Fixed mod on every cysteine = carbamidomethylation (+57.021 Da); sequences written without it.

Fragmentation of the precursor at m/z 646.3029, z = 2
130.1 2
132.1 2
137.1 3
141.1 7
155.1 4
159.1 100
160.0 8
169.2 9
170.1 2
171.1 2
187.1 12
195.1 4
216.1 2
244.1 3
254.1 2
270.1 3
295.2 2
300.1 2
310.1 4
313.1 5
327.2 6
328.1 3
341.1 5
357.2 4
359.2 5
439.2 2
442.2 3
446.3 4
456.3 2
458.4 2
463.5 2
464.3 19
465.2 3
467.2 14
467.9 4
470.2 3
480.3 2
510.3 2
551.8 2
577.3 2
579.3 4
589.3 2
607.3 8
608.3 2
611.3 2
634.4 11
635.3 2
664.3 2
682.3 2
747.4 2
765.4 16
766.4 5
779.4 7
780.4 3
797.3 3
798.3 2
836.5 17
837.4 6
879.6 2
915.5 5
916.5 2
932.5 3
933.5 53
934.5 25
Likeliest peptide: DGWPAMGIHGDK(+8.01) (99%)
Modified residues: a heavy SILAC label on K12; Molecular formula: C50[13C]6H82N14[15N]2O17S; Share of listed intensity explained: 69%; Source protein: Probable ATP-dependent RNA helicase DDX5 (DDX5, P17844)
Marked peaks:
- y1-H2O, 137.1
- imm. W, 159.1
- y2, 270.1
- y3-NH3, 310.1
- y3, 327.2
- b3-H2O, 341.1
- b3, 359.2
- y4-H2O, 446.3
- b4, 456.3
- y4, 464.3
- y4 isotope, 465.2
- y9++, 467.2
- y5, 577.3
- y6, 634.4
- y6 isotope, 635.3
- y7-H2O, 747.4
- y7, 765.4
- y7 isotope, 766.4
- y8, 836.5
- y8 isotope, 837.4
- y9-H2O, 915.5
- y9, 933.5
- y9 isotope, 934.5

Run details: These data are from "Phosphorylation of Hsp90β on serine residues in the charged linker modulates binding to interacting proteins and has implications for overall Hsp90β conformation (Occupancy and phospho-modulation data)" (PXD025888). Species: Homo sapiens. MS used: Orbitrap Fusion. The fragment scans are low resolution (about ±0.5 m/z).